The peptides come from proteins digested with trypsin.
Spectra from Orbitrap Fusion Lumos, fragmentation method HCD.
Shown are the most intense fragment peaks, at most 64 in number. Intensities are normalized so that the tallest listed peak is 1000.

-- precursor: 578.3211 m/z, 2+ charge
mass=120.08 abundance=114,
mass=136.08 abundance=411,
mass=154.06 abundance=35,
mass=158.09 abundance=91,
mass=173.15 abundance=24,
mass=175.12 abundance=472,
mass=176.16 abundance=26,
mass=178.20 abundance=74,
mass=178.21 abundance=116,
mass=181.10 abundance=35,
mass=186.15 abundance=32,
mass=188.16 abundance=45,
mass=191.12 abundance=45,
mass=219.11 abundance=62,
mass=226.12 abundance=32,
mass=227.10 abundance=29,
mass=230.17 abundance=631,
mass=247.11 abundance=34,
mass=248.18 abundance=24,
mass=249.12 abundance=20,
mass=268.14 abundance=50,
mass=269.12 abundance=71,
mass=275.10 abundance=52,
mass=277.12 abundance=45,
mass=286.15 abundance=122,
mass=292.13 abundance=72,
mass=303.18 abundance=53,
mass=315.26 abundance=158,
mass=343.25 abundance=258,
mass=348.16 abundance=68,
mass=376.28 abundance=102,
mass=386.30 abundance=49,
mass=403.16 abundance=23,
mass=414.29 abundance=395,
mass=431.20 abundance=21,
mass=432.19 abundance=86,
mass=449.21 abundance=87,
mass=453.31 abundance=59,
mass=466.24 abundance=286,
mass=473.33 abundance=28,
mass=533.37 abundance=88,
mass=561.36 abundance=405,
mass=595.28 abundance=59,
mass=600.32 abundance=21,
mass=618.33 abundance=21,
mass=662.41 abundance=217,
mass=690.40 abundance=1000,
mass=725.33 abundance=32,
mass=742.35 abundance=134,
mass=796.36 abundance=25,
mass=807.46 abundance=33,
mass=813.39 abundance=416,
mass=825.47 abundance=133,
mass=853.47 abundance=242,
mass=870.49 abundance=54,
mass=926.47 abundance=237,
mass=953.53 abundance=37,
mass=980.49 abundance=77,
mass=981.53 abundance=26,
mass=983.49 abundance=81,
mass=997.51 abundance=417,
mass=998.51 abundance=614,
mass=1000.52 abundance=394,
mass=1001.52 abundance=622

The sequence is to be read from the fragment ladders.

Converting the precursor at m/z 578.3211 (2+) to neutral mass gives 1154.628 Da.

For the y series, read from the C-terminus and start from water plus a proton (19.018):
y1 175.12: +156.10 = R
y2 303.18: +128.06 = Q
y3 466.24: +163.06 = Y
y4 595.28: +129.04 = E
y5 742.35: +147.07 = F
y6 813.39: +71.04 = A
Mass difference, last y ion to MH+: 342.24 = L/I with the terminal +229.16

The b ladder begins at 1.007 (a proton) and is read from the N-terminus:
b1 343.25: +342.24 = L/I with the terminal +229.16
b2 414.29: +71.04 = A
b3 561.36: +147.07 = F
b4 690.40: +129.04 = E
b5 853.47: +163.07 = Y
b6 981.53: +128.06 = Q
Mass difference, last b ion to MH+ minus H2O: 156.09 = R

The matching peptide is [TMT6plex]-LAFEYQR; 1154.629 Da is its calculated mass. The masses do not tell L from I, so that choice is not read from the ladders.

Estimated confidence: almost certain, 99%
Assigned peaks: y1 (175.12), y2 (303.18), y3 (466.24), y4 (595.28), y5 (742.35), y6 (813.39), b1 (343.25), b2 (414.29), b3 (561.36), b4 (690.40), b5 (853.47), b6 (981.53), y1-NH3 (158.09), y2-NH3 (286.15), y3-NH3 (449.21), y5-NH3 (725.33), y6-NH3 (796.36), a1 (315.26), a2 (386.30), a3 (533.37), a4 (662.41), a5 (825.47), a6 (953.53), int. AF-CO (191.12), int. AF (219.11), int. FE-CO (249.12), int. FE (277.12), int. YQ (292.13), int. AFE (348.16), immonium F (120.08), immonium Y (136.08), cleaved tag (230.17)